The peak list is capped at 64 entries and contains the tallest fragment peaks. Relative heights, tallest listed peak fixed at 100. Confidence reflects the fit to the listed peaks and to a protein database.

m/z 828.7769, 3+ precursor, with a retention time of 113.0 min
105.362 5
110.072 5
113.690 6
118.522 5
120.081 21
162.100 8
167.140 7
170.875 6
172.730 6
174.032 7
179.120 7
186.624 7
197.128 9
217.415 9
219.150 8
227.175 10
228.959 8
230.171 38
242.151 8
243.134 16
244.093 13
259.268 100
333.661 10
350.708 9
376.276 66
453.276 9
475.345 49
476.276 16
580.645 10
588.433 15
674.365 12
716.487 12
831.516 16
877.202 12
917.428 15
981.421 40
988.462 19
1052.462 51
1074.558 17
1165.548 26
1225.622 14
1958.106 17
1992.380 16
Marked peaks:
376.276: y1
1052.462: b7
475.345: y2
981.421: b6
230.171: cleaved tag
1165.548: b8
120.081: F immonium
988.462: b7-CH4SO
831.516: y5
243.134: internal-IE
476.276: b2
588.433: y3
917.428: b6-CH4SO
244.093: internal-EN
716.487: y4
227.175: internal-II
242.151: internal-QL
Putative peptide: (tmt)-VM(ox)ENM(ox)DAIIEFVDQLVK(tmt)
P(correct): 99%
Precursor mass error: +1.3 ppm | Bond coverage: 9 of 16 | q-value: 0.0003 | Protein: Cysteine--tRNA ligase (cysS, Q06752) | Location: 115-131 | Taxon: Bacillus subtilis

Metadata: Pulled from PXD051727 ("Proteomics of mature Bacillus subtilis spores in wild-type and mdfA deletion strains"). Organism of origin: Bacillus subtilis PY79. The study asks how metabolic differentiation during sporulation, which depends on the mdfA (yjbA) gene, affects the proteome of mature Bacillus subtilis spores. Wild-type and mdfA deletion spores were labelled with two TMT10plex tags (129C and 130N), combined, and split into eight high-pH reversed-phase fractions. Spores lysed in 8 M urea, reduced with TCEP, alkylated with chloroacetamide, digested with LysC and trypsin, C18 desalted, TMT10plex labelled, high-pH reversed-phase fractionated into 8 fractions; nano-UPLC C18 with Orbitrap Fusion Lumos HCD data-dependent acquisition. The protease used was trypsin.